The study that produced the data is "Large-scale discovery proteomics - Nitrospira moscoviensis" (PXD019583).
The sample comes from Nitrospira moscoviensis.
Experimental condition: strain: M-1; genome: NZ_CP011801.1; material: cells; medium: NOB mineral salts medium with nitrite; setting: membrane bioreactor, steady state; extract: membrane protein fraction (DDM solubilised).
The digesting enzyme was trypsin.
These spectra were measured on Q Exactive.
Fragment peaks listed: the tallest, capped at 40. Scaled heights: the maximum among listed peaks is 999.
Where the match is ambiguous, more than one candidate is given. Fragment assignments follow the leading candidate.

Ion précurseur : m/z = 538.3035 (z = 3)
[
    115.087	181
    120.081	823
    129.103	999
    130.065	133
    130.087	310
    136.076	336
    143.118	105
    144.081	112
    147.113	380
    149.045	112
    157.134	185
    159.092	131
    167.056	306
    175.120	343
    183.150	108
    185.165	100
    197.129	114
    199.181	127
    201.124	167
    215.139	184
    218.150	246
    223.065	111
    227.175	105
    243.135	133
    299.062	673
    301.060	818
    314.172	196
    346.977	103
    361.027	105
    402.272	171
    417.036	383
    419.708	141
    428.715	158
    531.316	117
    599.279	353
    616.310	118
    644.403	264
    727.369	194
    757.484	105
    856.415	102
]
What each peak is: 129.103 -> y1-H2O, 130.087 -> y1-NH3, 147.113 -> y1, 201.124 -> y2-NH3, 218.150 -> y2, 314.172 -> int. LEA, 402.272 -> y4, 419.708 -> b7-H2O++, 428.715 -> b7++, 531.316 -> y5, 599.279 -> b5, 644.403 -> y6, 727.369 -> b6, 757.484 -> y7, 856.415 -> b7
Proposed sequence: [+27.9949]-VAREDKEILEALAK - 0.80